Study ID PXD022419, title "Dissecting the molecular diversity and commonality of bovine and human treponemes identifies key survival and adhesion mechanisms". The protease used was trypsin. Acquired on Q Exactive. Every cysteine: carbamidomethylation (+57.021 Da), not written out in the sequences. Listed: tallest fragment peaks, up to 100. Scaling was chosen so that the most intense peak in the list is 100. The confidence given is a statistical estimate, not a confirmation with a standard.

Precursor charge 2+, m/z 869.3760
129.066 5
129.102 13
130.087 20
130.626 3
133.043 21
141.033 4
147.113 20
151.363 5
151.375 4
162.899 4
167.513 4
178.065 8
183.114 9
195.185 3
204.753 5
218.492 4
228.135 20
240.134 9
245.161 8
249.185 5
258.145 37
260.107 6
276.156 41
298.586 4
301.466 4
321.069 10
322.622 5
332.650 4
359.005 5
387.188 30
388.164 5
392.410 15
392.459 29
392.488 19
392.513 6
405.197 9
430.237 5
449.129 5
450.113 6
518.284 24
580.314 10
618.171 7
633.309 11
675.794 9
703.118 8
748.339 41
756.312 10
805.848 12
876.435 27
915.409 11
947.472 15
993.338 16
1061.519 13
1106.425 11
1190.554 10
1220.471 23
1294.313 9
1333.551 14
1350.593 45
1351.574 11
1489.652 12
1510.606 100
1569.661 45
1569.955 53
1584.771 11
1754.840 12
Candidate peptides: {"GAVCCENAKDDIEEK": "99%"}
Modifications: only the fixed ones
Precursor error: +1.7 ppm
Share of listed intensity explained: 58%
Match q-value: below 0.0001
Precursor neutral mass: 1736.737 Da
Residues whose order the peaks leave open: G1-A2
Marked peaks:
y1+	147.113
y2+	276.156
y3+	405.197
y4+	518.284
y5+	633.309
y6+	748.339
y7+	876.435
y8+	947.472
y9+	1061.519
y10+	1190.554
y11+	1350.593
y11++	675.794
y12+	1510.606
b2+	129.066
b3+	228.135
b4+	388.164
b11+	1220.471
b12+	1333.551
y1-H2O+	129.102
y1-NH3+	130.087
y2-H2O+	258.145
y3-H2O+	387.188
VC internal	260.107
CC internal	321.069
CCE internal	450.113
C(cam) immonium	133.043